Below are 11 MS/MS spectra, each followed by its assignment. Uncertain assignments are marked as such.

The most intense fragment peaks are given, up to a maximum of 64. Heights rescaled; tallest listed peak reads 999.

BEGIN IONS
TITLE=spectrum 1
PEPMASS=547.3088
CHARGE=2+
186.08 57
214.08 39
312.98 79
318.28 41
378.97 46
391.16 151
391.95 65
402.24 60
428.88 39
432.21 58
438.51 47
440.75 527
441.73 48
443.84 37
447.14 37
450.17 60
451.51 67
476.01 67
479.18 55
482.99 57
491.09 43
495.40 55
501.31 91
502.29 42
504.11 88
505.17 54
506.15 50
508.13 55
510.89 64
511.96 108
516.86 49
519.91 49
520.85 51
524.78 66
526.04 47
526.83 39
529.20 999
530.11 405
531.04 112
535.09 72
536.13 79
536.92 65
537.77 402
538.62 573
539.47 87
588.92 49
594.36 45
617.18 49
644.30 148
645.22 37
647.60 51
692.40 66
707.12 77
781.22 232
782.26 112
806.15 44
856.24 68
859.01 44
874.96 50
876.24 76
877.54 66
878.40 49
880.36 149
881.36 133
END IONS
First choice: NVVHLEGGLR
Probability: 99%
Modifications: none
Calculated mass: 1092.6040 Da
Backbone bonds with an ion: 4 of 9
Protein: Rhodanese domain-containing protein (KP509_11G085200, A0A8T2U0A0)
Assignments: y6 at 644.30, y7 +H at 781.22, y7++ at 391.16, y8 +V at 880.36, y8++ at 440.75, b2 +NV at 214.08, b3 +V at 312.98, b4 +H at 450.17, b8 at 806.15, precursor-H2O++ at 538.62, y6 isotope at 645.22, y7 isotope at 782.26

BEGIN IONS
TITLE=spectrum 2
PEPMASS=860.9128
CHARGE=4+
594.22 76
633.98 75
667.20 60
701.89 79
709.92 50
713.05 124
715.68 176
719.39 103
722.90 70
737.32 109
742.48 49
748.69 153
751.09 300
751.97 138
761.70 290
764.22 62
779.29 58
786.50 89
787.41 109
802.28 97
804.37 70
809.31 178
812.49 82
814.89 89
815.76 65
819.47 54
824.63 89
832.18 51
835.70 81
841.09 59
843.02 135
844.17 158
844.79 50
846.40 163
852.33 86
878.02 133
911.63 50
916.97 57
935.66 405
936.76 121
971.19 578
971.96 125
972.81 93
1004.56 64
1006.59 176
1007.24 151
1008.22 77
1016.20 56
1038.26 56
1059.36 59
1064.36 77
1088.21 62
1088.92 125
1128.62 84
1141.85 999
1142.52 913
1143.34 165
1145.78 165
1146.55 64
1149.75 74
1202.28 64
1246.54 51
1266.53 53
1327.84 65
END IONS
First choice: HEGFPYGSYIDYAADNDGSLIISVSSLSPHTK
Probability: 90%
Modifications: none
Calculated mass: 3439.6208 Da
Backbone bonds with an ion: 7 of 31
Protein: DUF2470 domain-containing protein (KP509_19G075100, A0A8T2SPV9)
Assignments: y17++ at 878.02, y18++ +D at 935.66, y19++ +A at 971.19, y20++ +A at 1006.59, y21++ +Y at 1088.21, y22++ +D at 1145.78, y23++ +I at 1202.28, b11 at 1266.53, b13++ +YA at 751.09, b14++ +A at 786.50, b15++ +D at 844.17

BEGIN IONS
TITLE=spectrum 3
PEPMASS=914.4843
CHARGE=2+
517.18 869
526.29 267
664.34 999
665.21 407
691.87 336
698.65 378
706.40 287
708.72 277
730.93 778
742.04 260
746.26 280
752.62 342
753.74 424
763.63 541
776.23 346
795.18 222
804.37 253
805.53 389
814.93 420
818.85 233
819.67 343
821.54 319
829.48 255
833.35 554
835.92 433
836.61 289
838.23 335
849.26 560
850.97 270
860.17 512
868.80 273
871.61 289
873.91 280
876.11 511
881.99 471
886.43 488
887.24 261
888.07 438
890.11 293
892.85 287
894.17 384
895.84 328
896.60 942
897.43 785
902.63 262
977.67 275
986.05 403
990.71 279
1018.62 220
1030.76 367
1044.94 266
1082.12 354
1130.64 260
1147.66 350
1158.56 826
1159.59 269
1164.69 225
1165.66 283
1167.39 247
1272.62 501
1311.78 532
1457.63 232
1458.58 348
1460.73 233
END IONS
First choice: SLGIANNPANLVFPDGTK
Probability: 90%
Modifications: none
Calculated mass: 1826.9527 Da
Backbone bonds with an ion: 6 of 17
Protein: FAD-binding domain-containing protein (KP509_31G037200, A0A8T2QXV4)
Assignments: y5 at 517.18, y6 +F at 664.34, y9 +NLV at 990.71, y11 +PA at 1158.56, y12 +N at 1272.62, y14 +AN at 1457.63, b9 at 838.23, b12 +NLV at 1164.69, b13 +F at 1311.78, y7-NH3 at 746.26, y6 isotope at 665.21, y11 isotope at 1159.59

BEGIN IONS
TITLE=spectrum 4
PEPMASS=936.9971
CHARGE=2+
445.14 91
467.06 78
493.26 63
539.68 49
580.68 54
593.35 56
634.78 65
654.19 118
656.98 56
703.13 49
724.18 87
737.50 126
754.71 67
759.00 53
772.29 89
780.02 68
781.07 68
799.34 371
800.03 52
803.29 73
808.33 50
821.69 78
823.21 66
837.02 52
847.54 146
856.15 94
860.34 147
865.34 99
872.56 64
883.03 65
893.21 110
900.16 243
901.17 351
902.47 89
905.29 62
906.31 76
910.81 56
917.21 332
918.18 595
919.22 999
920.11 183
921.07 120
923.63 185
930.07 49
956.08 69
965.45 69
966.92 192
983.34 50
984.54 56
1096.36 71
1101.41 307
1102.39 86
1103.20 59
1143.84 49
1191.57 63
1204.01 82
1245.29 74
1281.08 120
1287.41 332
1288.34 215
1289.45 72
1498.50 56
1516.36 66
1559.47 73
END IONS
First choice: TSSPNVWAIGDVAAFPLK
Probability: 90%
Modifications: none
Calculated mass: 1871.9781 Da
Backbone bonds with an ion: 6 of 17
Protein: monodehydroascorbate reductase (NADH) (KP509_35G042000, A0A8T2QGE2)
Assignments: y8 at 860.34, y9 +G at 917.21, y11 +AI at 1101.41, y12 +W at 1287.41, y15++ +PNV at 799.34, b7 at 772.29, b15 at 1516.36, y9-NH3 at 900.16, b15-H2O at 1498.50, y11 isotope at 1102.39, y12 isotope at 1288.34

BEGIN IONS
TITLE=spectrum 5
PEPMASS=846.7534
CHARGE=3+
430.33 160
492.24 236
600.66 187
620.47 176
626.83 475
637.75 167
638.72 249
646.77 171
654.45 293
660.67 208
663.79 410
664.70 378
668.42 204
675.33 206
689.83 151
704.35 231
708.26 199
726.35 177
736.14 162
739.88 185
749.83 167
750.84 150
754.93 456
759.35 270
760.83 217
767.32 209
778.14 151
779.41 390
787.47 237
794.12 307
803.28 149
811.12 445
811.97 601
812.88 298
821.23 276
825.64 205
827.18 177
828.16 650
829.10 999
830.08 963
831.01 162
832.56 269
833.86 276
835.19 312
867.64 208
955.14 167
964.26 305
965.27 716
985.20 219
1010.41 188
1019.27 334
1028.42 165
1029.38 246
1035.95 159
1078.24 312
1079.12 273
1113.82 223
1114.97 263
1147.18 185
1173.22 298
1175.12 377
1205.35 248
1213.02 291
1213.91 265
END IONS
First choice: IGAAAVQGTGRPTMEDTYSIDVASK
Probability: 90%
Modifications: none
Calculated mass: 2537.2432 Da
Backbone bonds with an ion: 8 of 24
Protein: protein-serine/threonine phosphatase (KP509_12G034500, A0A8T2TR18)
Assignments: y18++ at 964.26, y19++ +Q at 1028.42, y20++ +V at 1078.24, y21++ +A at 1113.82, y24++ +GAA at 1213.02, b8 at 668.42, b17++ at 829.10, b20++ +YSI at 1010.41, y9++ or b11++ at 492.24

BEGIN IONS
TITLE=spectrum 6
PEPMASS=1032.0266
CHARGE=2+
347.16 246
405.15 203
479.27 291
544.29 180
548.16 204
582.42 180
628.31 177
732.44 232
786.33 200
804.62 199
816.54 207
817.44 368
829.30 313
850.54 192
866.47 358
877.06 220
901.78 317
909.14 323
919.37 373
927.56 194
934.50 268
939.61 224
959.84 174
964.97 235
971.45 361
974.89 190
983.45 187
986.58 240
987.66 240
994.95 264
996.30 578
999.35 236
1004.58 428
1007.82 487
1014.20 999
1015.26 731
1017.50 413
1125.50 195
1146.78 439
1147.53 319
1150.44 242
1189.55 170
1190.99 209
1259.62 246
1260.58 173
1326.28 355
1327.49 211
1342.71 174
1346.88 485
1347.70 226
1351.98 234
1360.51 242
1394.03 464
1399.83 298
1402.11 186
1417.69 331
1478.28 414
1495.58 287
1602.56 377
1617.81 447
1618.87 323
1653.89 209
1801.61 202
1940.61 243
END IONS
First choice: AGMSVTVASIENSLQIEASR
Probability: 99%
Modifications: none
Calculated mass: 2062.0365 Da
Backbone bonds with an ion: 8 of 19
Protein: DJ-1/PfpI domain-containing protein (KP509_37G011600, A0A8T2Q6A4)
Assignments: y7 at 816.54, y9 +NS at 1017.50, y11 +IE at 1259.62, y13 +AS at 1417.69, y15 +TV at 1617.81, y19++ at 996.30, b4 at 347.16, b14 at 1360.51, b7-H2O at 628.31, b9-H2O at 786.33, b14-H2O at 1342.71, y11 isotope at 1260.58, y15 isotope at 1618.87

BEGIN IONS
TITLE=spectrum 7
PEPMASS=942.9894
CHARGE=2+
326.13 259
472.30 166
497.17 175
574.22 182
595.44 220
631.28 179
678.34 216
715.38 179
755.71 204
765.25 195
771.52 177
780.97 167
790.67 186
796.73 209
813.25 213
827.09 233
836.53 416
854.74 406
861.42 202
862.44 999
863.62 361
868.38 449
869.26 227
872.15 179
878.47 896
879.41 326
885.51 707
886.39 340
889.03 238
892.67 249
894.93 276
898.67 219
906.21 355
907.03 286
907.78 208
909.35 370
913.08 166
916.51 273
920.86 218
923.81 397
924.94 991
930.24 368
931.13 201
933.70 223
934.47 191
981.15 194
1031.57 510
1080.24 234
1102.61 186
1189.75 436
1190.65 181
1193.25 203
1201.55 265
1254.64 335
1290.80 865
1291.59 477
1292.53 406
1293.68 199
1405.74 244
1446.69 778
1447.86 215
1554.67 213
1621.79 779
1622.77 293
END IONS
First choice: DPILGVTSAYLADTHPSK
Probability: 99%
Modifications: none
Calculated mass: 1883.9629 Da
Backbone bonds with an ion: 10 of 17
Protein: Aspartate aminotransferase (KP509_02G087300, A0A8T2VC47)
Assignments: y8 at 868.38, y9 +Y at 1031.57, y10 +A at 1102.61, y11 +S at 1189.75, y12 +T at 1290.80, y14 +GV at 1446.69, y17++ +PIL at 885.51, b3 +DPI at 326.13, b6 +LGV at 595.44, b9 +TSA at 854.74, b12 +YLA at 1201.55, b15 +DTH at 1554.67, b7-H2O at 678.34, b9-H2O at 836.53, y7 or a8 at 755.71, y8 isotope at 869.26, y11 isotope at 1190.65, y14 isotope at 1447.86

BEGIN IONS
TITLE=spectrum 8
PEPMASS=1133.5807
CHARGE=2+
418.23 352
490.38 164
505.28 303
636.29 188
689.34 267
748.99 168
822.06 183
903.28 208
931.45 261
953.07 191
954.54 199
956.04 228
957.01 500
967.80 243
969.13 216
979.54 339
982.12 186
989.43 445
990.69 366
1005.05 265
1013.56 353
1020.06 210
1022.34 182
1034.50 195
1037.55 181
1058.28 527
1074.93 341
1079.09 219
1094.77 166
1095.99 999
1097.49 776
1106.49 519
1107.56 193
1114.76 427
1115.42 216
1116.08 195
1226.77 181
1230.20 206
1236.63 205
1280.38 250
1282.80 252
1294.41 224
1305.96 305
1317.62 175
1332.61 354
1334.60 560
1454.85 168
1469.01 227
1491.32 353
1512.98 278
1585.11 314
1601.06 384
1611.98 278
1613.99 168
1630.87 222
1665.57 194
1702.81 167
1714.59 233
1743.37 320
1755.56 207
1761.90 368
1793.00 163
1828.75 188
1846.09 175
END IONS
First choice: VYSASQSGSAVQAVLEAISPSSK
Probability: 90%
Modifications: none
Calculated mass: 2265.1489 Da
Backbone bonds with an ion: 8 of 22
Protein: alpha-glucosidase (KP509_08G047500, A0A8T2U6J1)
Assignments: y4 at 418.23, y5 +S at 505.28, y7 +AI at 689.34, y9 +LE at 931.45, y17 at 1630.87, y19 +SQ at 1846.09, b6 at 636.29, b11 at 1037.55, b13 +QA at 1236.63, b18 at 1761.90, b5-H2O at 490.38, b14-H2O at 1317.62

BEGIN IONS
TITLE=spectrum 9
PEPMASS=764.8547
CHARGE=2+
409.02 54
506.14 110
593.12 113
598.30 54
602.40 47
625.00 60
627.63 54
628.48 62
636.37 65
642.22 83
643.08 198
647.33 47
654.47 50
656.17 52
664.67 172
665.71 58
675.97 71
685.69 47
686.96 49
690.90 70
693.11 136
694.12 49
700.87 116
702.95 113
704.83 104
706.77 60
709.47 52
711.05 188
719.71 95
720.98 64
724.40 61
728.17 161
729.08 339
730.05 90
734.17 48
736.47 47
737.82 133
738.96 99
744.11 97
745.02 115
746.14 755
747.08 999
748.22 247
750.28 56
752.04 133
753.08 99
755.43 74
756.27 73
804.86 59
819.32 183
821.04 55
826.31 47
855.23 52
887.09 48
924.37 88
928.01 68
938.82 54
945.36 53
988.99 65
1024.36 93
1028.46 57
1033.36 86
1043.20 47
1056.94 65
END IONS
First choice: TVGLDFDGMLADM(ox)K
Probability: 70%
Other contenders: TVGLDFDGM(ox)LADMK, 20%
Localization is not certain.
Protein: Aspartate aminotransferase (KP509_20G012700, A0A8T2SEZ2)
Assignments (best match): y5 at 593.12, y6 +M at 724.40

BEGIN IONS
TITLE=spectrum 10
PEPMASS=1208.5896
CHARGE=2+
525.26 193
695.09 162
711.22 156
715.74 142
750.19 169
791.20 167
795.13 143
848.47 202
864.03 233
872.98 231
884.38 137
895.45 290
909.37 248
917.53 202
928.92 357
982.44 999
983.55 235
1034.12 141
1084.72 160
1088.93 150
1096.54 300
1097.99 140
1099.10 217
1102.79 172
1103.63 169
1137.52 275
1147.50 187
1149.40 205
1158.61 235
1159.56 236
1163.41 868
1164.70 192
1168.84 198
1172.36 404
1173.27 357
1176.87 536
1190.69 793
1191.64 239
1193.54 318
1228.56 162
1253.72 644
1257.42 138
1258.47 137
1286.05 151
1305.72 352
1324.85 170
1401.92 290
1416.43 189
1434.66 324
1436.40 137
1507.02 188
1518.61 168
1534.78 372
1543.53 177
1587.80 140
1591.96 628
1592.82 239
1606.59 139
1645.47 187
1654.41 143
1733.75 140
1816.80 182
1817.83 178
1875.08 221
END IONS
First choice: NQGGGEGPQGPLASAISTQFGSVEK
Probability: 90%
Modifications: none
Calculated mass: 2415.1666 Da
Backbone bonds with an ion: 6 of 24
Protein: Superoxide dismutase (KP509_21G003000, A0A8T2S8Y7)
Assignments: y8 at 895.45, y9 +S at 982.44, y12 +SAI at 1253.72, y15 +PLA at 1534.78, y16 +G at 1591.96, y18 +PQ at 1816.80, b13 at 1163.41, b16 +SAI at 1434.66, b6-H2O at 525.26, b19-NH3 at 1733.75, y9 isotope at 983.55, y16 isotope at 1592.82, y18 isotope at 1817.83

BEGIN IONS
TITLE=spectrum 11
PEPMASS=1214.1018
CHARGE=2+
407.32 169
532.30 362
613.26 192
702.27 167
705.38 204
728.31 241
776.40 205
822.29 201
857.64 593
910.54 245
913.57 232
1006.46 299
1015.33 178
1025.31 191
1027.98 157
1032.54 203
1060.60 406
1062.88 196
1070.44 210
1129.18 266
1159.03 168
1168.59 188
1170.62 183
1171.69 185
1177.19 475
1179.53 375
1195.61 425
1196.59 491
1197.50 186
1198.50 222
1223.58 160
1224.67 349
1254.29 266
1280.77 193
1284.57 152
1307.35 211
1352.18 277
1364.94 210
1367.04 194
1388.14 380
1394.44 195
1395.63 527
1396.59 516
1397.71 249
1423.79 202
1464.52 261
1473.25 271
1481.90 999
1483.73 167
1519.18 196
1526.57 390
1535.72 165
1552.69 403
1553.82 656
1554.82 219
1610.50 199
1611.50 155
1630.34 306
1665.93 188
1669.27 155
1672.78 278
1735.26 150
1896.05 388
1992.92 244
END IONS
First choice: GPYSEDLLASGGGYGFGAPVPIFR
Probability: 90%
Modifications: none
Calculated mass: 2426.1907 Da
Backbone bonds with an ion: 9 of 23
Protein: Pesticidal crystal protein domain-containing protein (KP509_17G043800, A0A8T2STV0)
Assignments: y4 at 532.30, y6 +PV at 728.31, y10 at 1060.60, y11 +Y at 1223.58, y12 +G at 1280.77, y15 +SGG at 1481.90, y16 +A at 1552.69, y17 +L at 1665.93, b20 at 1896.05, b21 +P at 1992.92, y5-H2O at 613.26, y16-NH3 at 1535.72, b10-H2O at 1015.33, b16-H2O at 1553.82, b16-H2O isotope at 1554.82

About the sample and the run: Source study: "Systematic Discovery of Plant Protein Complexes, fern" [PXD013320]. Derived from Ceratopteris richardii. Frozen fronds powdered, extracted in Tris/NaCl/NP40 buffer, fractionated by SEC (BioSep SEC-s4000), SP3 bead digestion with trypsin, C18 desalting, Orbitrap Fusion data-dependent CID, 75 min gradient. The peptides result from digestion with trypsin. Mass spectrometer used: Orbitrap Fusion. Low-resolution MS/MS; allow 0.5 m/z on fragment masses.